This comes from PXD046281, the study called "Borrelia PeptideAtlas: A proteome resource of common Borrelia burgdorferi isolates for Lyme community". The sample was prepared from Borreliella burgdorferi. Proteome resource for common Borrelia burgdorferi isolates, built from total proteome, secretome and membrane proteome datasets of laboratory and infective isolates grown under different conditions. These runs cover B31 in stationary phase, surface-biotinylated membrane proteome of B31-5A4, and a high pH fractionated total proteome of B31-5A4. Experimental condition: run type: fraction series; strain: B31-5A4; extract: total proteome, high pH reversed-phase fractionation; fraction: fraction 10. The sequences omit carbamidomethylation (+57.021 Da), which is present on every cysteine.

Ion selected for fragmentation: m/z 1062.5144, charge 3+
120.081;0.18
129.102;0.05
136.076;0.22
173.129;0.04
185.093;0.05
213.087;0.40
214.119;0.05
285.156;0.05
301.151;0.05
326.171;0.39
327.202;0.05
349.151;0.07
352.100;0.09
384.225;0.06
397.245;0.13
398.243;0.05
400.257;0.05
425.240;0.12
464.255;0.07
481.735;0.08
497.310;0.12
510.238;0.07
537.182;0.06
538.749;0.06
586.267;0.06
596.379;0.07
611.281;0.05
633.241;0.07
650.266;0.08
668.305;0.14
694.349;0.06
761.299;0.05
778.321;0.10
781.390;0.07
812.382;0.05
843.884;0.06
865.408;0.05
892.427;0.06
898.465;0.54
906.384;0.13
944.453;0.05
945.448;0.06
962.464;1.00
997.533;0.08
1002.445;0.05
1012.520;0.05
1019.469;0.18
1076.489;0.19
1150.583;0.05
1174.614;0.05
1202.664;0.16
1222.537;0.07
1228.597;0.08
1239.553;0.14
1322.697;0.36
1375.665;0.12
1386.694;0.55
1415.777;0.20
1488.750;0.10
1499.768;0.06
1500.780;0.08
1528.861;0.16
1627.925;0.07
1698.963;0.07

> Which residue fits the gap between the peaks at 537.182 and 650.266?
They sit 113.084 apart, and that matches leucine or isoleucine (L/I) (residue mass 113.084).

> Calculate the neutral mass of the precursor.
From (m/z − 1.00728) × 3 we get 3184.521 Da.

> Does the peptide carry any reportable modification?
Yes (oxidation on M1, oxidation on M3 and oxidation on M28).

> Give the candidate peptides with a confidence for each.
#1 M[+15.9949]GM[+15.9949]ANLQQLGYFSNVIPDIVPGNTEGLM[+15.9949]K	confident

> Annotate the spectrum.
imm F = 120.08 | y1-H2O = 129.10 | imm Y = 136.08 | int(PD-CO) = 185.09 | int(PD) = 213.09 | int(NV) = 214.12 | int(SNV) = 301.15 | int(IPD) = 326.17 | int(NVI) = 327.20 | int(FSN) = 349.15 | b3 = 352.10 | y4-CH4SO = 400.26 | int(VIPD) = 425.24 | y4 = 464.26 | y9^2 = 481.74 | b5 = 537.18 | b6-CH4SO = 586.27 | b6-NH3 = 633.24 | b6 = 650.27 | y6 = 694.35 | b7-NH3 = 761.30 | b7 = 778.32 | y8 = 865.41 | y9-CH4SO = 898.47 | b8 = 906.38 | y9-H2O = 944.45 | y9 = 962.46 | y10-CH4SO = 997.53 | b9-NH3 = 1002.45 | b9 = 1019.47 | b10 = 1076.49 | y11 = 1174.61 | b11-NH3 = 1222.54 | b11 = 1239.55 | y13-CH4SO = 1322.70 | y13 = 1386.69 | y14 = 1499.77 | y14 iso1 = 1500.78

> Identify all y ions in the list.
y4, y6, y8, y9, y11, y13 and y14.

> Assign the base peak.
The peak at m/z 962.464 is y9: the last 9 residues (PGNTEGLMK), charge 1+.